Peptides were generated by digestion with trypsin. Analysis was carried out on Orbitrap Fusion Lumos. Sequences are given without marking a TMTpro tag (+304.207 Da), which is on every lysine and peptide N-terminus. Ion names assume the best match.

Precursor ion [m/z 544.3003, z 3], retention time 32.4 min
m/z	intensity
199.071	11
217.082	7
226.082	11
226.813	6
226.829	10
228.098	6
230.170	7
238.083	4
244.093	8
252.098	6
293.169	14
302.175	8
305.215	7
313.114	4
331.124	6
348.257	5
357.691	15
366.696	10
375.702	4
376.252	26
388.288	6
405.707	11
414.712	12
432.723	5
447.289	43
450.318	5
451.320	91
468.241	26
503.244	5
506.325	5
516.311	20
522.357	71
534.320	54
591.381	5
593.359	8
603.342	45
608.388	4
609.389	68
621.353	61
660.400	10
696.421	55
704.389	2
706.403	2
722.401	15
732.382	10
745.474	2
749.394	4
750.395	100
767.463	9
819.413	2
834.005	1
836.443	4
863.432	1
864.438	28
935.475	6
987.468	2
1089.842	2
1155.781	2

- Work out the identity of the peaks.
  int(SE-H2O) = 199.071; int(SE) = 217.082; int(EN-H2O) = 226.082; int(EN) = 244.093; whole tag = 305.215; int(SEN-H2O) = 313.114; int(SEN) = 331.124; a1 = 348.257; b1 = 376.252; b2 = 447.289; y1 = 451.320; a3 = 506.325; b3-H2O = 516.311; y2 = 522.357; b3 = 534.320; y3-H2O = 591.381; a4 = 593.359; b4-H2O = 603.342; y3 = 609.389; b4 = 621.353; y4 = 696.421; a5 = 722.401; b5-H2O = 732.382; b5 = 750.395; y5 = 767.463; a6 = 836.443; b6 = 864.438; b7 = 935.475

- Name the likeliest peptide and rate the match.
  {"AASSENASSAK": "near certain"}